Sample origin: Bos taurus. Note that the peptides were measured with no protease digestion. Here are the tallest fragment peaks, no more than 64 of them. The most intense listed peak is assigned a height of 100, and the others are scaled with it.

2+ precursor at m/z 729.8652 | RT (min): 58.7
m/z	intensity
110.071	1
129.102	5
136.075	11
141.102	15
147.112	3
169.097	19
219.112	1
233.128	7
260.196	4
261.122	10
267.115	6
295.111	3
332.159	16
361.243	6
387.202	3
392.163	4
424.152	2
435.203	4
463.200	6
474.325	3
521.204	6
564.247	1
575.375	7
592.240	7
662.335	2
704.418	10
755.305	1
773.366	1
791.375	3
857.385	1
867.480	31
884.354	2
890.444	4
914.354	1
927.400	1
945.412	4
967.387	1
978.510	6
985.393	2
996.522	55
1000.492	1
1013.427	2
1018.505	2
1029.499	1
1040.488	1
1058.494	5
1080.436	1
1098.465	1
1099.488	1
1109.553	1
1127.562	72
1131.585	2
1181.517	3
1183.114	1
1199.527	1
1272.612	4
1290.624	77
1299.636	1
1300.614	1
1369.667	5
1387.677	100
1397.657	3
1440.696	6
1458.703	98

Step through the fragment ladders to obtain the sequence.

The precursor at m/z 729.8652, charge 2+, has a neutral mass of 1457.716 Da.

Reading the y ions from the C-terminus, with water plus a proton (19.018) as the start:
y1 147.112: +128.094 = K
y2 260.196: +113.084 = L/I
y3 361.243: +101.047 = T
y4 474.325: +113.082 = L/I
y5 575.375: +101.050 = T
y6 704.418: +129.043 = E
y7 867.480: +163.062 = Y
y8 996.522: +129.042 = E
y9 1127.562: +131.040 = M
y10 1290.624: +163.062 = Y
y11 1387.677: +97.053 = P
The last y ion falls 71.05 short of MH+, which corresponds to A

b series read N-terminus first; origin at a proton (1.007):
b2 169.097: +168.090 = a gap, perhaps A + P
b3 332.159: +163.062 = Y
b4 463.200: +131.041 = M
b5 592.240: +129.040 = E
b6 755.305: +163.065 = Y
b7 884.354: +129.049 = E
b8 985.393: +101.039 = T
b10 1199.527: +214.134 = a gap, perhaps L/I + T
Whole peptide (MH+, less water) minus the last b ion: 241.19 = a gap, perhaps K + L/I

The peptide that matches is APYMEYETLTLK, with a calculated mass of 1457.711 Da. These steps cannot tell L from I.

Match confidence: 99%
Peak annotations: 147.112 -> y1 | 260.196 -> y2 | 361.243 -> y3 | 474.325 -> y4 | 575.375 -> y5 | 704.418 -> y6 | 867.480 -> y7 | 996.522 -> y8 | 1127.562 -> y9 | 1290.624 -> y10 | 1387.677 -> y11 | 169.097 -> b2 | 332.159 -> b3 | 463.200 -> b4 | 592.240 -> b5 | 755.305 -> b6 | 884.354 -> b7 | 985.393 -> b8 | 1199.527 -> b10 | 129.102 -> y1-H2O | 978.510 -> y8-H2O | 1109.553 -> y9-H2O | 1272.612 -> y10-H2O | 1369.667 -> y11-H2O | 967.387 -> b8-H2O | 1181.517 -> b10-H2O | 141.102 -> a2 | 435.203 -> a4 | 564.247 -> a5 | 233.128 -> internal-PY-CO | 261.122 -> internal-PY | 267.115 -> internal-YM-CO | 295.111 -> internal-YM | 392.163 -> internal-PYM | 424.152 -> internal-YME | 521.204 -> internal-PYME | 136.075 -> imm(Y)
Probably mixed in: EDKEINSEIIQVEATDKDL (3+), giving 662.335 -> y6 | 791.375 -> y7 | 890.444 -> y8 | 945.412 -> b8 | 1018.505 -> y9 | 1058.494 -> b9 | 1131.585 -> y10 | 1299.636 -> b11